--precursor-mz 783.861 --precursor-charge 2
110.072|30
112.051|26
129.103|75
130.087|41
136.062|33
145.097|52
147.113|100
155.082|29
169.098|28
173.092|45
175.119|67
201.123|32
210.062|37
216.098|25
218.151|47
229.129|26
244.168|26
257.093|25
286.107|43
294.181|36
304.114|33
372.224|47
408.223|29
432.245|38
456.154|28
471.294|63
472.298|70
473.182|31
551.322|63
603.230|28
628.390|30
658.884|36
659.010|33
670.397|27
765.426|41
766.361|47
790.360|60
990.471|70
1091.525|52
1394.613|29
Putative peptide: ATSDTTTVNEDDVAK
Assignment confidence: near certain, 99%
Not ruled out: none found
PTMs: none
Calculated monoisotopic mass: 1565.7057 Da
Intensity explained: 42%
Bonds covered: 7 of 14
From protein: Small-subunit processome Utp12 domain-containing protein (CELE_F13H8.2, Q19433)
Protein's organism: Caenorhabditis elegans
Stretches of unproven order: A1-T2, S3-T5, T7-V8, N9-D11, D12-V13
Ion assignments:
  147.113 y1 +K
  218.151 y2 +A
  432.245 y4 +DV
  790.360 y7 +NED
  990.471 y9 +TV
  1091.525 y10 +T
  1394.613 y13 +SDT
  173.092 b2 +AT
  129.103 y1-H2O
  130.087 y1-NH3
  201.123 y2-NH3
  155.082 b2-H2O
  145.097 a2
  304.114 TSD internal

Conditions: The study's record names Caenorhabditis elegans and Homo sapiens. Proteolytic enzyme: trypsin. Spectra were recorded on Q Exactive HF using HCD fragmentation.